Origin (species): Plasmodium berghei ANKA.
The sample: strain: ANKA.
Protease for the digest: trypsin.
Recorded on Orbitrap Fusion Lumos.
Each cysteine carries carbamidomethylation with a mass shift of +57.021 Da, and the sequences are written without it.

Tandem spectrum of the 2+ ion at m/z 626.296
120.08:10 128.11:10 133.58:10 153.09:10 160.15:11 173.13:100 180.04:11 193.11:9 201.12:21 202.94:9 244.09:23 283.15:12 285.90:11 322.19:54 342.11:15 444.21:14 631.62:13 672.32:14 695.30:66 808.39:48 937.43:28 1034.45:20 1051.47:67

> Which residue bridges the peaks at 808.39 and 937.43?
It works out to 129.04, which fits glutamate (E) (residue mass 129.04).

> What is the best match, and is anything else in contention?
- SLNEIEEDFR 0.99

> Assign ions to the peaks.
- 173.13: a2
- 1051.47: y8
- 695.30: y5
- 322.19: y2
- 808.39: y6
- 937.43: y7
- 244.09: int NE
- 201.12: b2
- 1034.45: y8-NH3
- 444.21: b4
- 120.08: immonium F